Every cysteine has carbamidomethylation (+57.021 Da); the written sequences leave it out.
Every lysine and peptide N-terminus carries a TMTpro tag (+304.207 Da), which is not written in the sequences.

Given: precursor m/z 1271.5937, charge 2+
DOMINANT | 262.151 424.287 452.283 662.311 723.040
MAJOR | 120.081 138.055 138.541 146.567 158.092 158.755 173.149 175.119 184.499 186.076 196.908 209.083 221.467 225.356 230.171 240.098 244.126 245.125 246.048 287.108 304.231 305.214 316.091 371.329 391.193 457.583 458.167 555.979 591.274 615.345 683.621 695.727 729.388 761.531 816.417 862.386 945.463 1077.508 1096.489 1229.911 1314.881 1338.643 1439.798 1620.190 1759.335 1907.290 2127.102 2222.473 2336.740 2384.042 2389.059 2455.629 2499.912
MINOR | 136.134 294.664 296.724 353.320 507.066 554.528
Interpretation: FYNSEMEQLSFAEAAEESR (confidence 99%)
Chemical formula: C104[13C]7H165N25[15N]2O39S; Calculated monoisotopic mass: 2541.1654 Da; Error: +2.9 ppm; Share of listed intensity explained: 42%; Bond coverage: 12 of 18; Observed mass: 2541.173 Da; Order taken from the database: M6-L9, S10-F11, A12-E13, A15-E16
Matched peaks: 120.081 = immonium F, 158.092 = y1-NH3, 175.119 = y1, 245.125 = y2-NH3, 262.151 = y2, 305.214 = cleaved tag, 391.193 = y3, 424.287 = a1, 452.283 = b1, 591.274 = y5, 615.345 = b2, 662.311 = y6, 729.388 = b3, 816.417 = b4, 862.386 = y8, 945.463 = b5, 1096.489 = y10

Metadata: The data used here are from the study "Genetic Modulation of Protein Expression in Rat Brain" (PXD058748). This one is from Rattus norvegicus. Experimental condition: material: whole brain. Proteins were cut into peptides with trypsin. Note that the data were acquired on Orbitrap Fusion with HCD fragmentation.